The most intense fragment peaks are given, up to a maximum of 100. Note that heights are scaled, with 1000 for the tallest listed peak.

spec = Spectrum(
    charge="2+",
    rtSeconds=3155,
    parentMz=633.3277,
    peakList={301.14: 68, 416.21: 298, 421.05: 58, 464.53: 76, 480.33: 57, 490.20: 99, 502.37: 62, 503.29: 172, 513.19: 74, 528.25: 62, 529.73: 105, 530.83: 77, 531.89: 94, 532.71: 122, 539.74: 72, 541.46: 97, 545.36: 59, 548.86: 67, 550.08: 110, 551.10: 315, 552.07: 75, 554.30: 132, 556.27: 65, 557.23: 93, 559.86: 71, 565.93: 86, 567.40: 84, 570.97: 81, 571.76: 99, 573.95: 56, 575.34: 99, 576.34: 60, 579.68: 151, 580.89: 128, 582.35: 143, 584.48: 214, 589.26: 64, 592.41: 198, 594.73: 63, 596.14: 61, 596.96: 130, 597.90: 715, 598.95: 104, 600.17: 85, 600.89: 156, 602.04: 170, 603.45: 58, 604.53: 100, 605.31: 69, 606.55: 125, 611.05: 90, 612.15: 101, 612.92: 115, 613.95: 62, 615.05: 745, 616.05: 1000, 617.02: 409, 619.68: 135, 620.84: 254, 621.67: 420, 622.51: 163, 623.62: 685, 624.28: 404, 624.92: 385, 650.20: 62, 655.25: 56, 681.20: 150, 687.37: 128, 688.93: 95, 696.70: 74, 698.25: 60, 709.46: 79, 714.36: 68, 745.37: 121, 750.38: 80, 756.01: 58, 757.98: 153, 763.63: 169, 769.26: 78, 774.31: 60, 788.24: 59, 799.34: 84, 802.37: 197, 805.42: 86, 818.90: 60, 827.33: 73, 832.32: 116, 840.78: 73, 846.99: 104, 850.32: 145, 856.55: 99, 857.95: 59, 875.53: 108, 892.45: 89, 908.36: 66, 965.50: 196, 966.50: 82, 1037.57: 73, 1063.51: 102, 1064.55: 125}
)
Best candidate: SAAAYDALSGALR - firm, 99%
Mods: none; Molecular formula: C54H88N16O19; Monoisotopic mass: 1264.6412 Da; Backbone bonds with an ion: 7 of 12
Assignments: 301.14 -> b4; 416.21 -> y4; 503.29 -> y5; 554.30 -> y11²⁺; 624.28 -> p-H2O²⁺; 650.20 -> b7; 687.37 -> y7; 745.37 -> b8-H2O; 802.37 -> y8; 832.32 -> b9-H2O; 850.32 -> b9; 965.50 -> y9; 966.50 -> y9 13C

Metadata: Enzyme: trypsin. Fragmentation was done with CID. Fragments were measured at unit resolution, so match them within 0.5 m/z.